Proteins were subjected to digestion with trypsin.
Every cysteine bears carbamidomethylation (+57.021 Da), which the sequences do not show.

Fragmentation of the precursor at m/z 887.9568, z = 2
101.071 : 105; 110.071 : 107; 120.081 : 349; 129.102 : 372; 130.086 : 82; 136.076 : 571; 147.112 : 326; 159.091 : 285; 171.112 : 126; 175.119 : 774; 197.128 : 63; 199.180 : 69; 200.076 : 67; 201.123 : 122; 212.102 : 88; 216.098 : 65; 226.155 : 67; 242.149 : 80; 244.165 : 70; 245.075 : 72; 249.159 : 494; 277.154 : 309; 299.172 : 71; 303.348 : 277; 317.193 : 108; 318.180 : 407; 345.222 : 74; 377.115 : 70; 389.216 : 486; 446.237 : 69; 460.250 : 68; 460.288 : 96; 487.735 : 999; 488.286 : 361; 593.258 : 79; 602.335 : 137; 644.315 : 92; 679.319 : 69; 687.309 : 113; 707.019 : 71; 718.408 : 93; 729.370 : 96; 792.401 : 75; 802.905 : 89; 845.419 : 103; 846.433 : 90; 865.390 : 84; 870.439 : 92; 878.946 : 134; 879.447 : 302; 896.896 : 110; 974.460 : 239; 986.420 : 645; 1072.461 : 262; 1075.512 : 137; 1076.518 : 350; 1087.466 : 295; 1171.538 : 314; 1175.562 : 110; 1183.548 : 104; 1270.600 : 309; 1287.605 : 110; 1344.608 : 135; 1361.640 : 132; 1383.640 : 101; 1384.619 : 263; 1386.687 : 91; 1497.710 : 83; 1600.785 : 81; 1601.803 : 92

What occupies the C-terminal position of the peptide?
Arginine (R).

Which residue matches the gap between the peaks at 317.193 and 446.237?
The peaks are 129.044 apart, matching glutamate (E) with residue mass 129.043.

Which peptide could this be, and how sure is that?
GLFAVVVDENEREAAR (0.99)

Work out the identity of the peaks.
120.081: Imm-F | 171.112: b2 | 175.119: y1 | 245.075: internal-DE | 317.193: y3 | 318.180: b3 | 389.216: b4 | 446.237: y4 | 460.288: a5 | 487.735: y8^2 | 488.286: b5 | 602.335: y5 | 644.315: y11^2 | 729.370: y13^2 | 802.905: y14^2 | 845.419: y7 | 878.946: prec-H2O^2 | 879.447: prec-NH3^2 | 974.460: y8 | 1072.461: y9-NH3 | 1171.538: y10-NH3 | 1270.600: y11-NH3 | 1386.687: y12 | 1600.785: b15

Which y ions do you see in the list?
y1, y3, y4, y5, y7, y8, y11, y12, y13 and y14.

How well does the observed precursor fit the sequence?
The error is -1.1 ppm relative to the theoretical m/z of 887.9578.